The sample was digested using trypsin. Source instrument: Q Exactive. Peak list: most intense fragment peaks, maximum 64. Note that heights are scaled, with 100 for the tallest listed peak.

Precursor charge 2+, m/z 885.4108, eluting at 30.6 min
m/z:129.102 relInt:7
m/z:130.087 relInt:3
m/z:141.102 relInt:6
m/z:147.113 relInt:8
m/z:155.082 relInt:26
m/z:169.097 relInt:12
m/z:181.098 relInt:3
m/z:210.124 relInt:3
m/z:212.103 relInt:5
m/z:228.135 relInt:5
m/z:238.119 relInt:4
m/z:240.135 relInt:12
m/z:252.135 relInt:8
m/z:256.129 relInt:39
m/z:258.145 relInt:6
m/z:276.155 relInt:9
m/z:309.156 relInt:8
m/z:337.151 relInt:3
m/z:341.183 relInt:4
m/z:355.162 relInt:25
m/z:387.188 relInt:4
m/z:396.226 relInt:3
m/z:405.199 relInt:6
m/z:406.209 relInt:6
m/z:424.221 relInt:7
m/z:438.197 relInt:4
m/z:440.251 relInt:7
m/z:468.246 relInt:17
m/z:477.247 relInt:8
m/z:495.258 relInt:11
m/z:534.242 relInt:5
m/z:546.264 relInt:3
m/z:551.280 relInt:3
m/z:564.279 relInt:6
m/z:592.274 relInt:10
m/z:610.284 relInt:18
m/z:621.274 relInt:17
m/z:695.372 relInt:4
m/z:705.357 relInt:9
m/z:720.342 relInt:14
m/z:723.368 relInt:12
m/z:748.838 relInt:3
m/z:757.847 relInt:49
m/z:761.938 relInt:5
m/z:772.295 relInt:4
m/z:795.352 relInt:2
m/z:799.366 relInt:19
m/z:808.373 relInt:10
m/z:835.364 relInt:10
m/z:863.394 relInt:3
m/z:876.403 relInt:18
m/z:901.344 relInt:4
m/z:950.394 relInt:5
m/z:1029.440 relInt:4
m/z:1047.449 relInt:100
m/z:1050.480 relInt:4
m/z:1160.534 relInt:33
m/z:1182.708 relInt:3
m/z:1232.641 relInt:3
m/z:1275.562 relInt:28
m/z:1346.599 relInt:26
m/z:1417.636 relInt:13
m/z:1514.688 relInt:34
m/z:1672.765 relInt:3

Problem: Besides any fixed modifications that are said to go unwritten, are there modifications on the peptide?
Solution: No modification to report.

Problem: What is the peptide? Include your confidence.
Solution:
- PGTPAADLPDDVSEEEK	0.99

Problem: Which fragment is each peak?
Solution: y1 at 147.11; y2 at 276.16; y3 at 405.20; y4 at 534.24; y5 at 621.27; y6 at 720.34; y7 at 835.36; y8 at 950.39; y9 at 1047.45; y10 at 1160.53; y11 at 1275.56; y12 at 1346.60; y13 at 1417.64; y14 at 1514.69; y14++ at 757.85; y15++ at 808.37; y16 at 1672.77; b2 at 155.08; b3 at 256.13; b5 at 424.22; b6 at 495.26; b7 at 610.28; b8 at 723.37; b11 at 1050.48; y1-H2O at 129.10; y1-NH3 at 130.09; y2-H2O at 258.15; y3-H2O at 387.19; y9-H2O at 1029.44; y14-H2O++ at 748.84; y15-H2O++ at 799.37; b3-H2O at 238.12; b5-H2O at 406.21; b6-H2O at 477.25; b7-H2O at 592.27; b8-H2O at 705.36; a3 at 228.14; a5 at 396.23; a8 at 695.37; prec-H2O++ at 876.40; PA-CO internal at 141.10; PA internal at 169.10; PAA internal at 240.14; TPAA internal at 341.18; PAAD internal at 355.16; PAADL internal at 468.25

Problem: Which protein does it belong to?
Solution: tRNA-2-methylthio-N(6)-dimethylallyladenosine synthase (miaB, Q7MB63), residues 344 to 360.

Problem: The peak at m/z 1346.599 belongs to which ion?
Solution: Ion y12 is the peak at m/z 1346.599: the last 12 residues (ADLPDDVSEEEK), charge 1+.

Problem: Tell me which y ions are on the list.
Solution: y1, y2, y3, y4, y5, y6, y7, y8, y9, y10, y11, y12, y13, y14, y15 and y16.

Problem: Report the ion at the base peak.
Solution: That peak, m/z 1047.449, is y9: the last 9 residues (PDDVSEEEK), charge 1+.